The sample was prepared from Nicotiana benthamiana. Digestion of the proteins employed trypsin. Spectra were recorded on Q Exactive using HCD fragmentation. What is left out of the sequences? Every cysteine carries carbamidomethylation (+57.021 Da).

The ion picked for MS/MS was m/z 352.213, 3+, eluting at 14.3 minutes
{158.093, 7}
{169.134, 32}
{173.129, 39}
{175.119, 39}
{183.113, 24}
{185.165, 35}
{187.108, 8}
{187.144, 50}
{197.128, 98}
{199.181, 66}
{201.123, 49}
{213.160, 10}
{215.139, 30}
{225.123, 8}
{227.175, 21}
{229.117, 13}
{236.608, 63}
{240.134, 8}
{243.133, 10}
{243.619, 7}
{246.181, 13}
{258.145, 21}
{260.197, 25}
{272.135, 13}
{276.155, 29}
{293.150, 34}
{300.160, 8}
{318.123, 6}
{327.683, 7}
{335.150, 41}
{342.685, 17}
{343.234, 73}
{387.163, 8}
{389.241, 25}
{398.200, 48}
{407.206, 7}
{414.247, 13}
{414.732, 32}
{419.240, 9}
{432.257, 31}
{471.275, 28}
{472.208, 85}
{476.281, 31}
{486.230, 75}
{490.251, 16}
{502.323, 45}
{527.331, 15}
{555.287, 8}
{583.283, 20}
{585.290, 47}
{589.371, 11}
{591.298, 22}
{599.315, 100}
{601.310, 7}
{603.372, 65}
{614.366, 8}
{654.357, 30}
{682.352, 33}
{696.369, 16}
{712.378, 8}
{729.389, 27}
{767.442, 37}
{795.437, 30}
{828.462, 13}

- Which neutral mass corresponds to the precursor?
  Using (m/z − 1.00728) × 3, the mass is 1053.617 Da.

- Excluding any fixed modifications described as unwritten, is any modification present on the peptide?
  Negative.

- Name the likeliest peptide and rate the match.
  ILVDRDPVK (prob. 0.99)

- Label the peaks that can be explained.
  343.234 (y(3)) | 199.181 (a(2)) | 414.732 (y(7)++) | 471.275 (y(8)++) | 729.389 (y(6)) | 227.175 (b(2)) | 828.462 (y(7)) | 246.181 (y(2)) | 614.366 (y(5))

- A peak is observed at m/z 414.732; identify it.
  At m/z 414.732 the ion is y(7)++, which denotes the last 7 residues (VDRDPVK), charge 2+.